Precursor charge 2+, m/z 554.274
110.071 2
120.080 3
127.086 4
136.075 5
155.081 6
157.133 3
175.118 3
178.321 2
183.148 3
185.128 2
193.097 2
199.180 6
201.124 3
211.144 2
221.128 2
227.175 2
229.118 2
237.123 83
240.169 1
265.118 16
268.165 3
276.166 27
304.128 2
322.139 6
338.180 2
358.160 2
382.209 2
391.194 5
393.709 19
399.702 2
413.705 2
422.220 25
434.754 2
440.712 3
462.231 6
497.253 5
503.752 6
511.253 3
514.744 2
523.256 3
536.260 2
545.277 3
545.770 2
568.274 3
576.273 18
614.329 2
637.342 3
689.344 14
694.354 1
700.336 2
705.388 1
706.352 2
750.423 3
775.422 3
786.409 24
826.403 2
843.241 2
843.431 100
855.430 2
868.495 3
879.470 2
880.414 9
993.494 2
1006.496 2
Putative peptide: TYGPLNADTR
Probability: 99%
Modifications: none | Calculated mass: 1106.5356 Da | Intensity explained: 77% | Backbone bonds with an ion: 8 of 9 | Precursor neutral mass: 1106.533 Da
Fragment assignments:
110.071 2 n/a
120.080 3 n/a
127.086 4 GP-CO internal
136.075 5 imm(Y)
155.081 6 GP internal
157.133 3 n/a
175.118 3 y1+
178.321 2 n/a
183.148 3 PL-CO internal
185.128 2 n/a
193.097 2 n/a
199.180 6 n/a
201.124 3 n/a
211.144 2 PL internal
221.128 2 n/a
227.175 2 n/a
229.118 2 n/a
237.123 83 a2+
240.169 1 n/a
265.118 16 b2+
268.165 3 GPL internal
276.166 27 y2+
304.128 2 b3-H2O+
322.139 6 b3+
338.180 2 n/a
358.160 2 n/a
382.209 2 GPLN internal
391.194 5 y3+
393.709 19 y7++
399.702 2 n/a
413.705 2 y8-NH3++
422.220 25 y8++
434.754 2 n/a
440.712 3 n/a
462.231 6 y4+
497.253 5 n/a
503.752 6 y9++
511.253 3 PLNAD internal
514.744 2 n/a
523.256 3 n/a
536.260 2 n/a
545.277 3 n/a
545.770 2 n/a
568.274 3 n/a
576.273 18 y5+
614.329 2 n/a
637.342 3 n/a
689.344 14 n/a
694.354 1 n/a
700.336 2 b7-NH3+
705.388 1 n/a
706.352 2 n/a
750.423 3 n/a
775.422 3 n/a
786.409 24 y7+
826.403 2 y8-NH3+
843.241 2 n/a
843.431 100 y8+
855.430 2 n/a
868.495 3 n/a
879.470 2 n/a
880.414 9 n/a
993.494 2 n/a
1006.496 2 y9+

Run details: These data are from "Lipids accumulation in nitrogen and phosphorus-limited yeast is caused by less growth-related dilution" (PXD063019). The study's record names Yarrowia lipolytica and Rhodotorula toruloides. Sample details: strain: IFO0880; material: cells; method: label-free data-dependent acquisition, Orbitrap Fusion Lumos. The peptides result from digestion with trypsin. Dissociation method: HCD.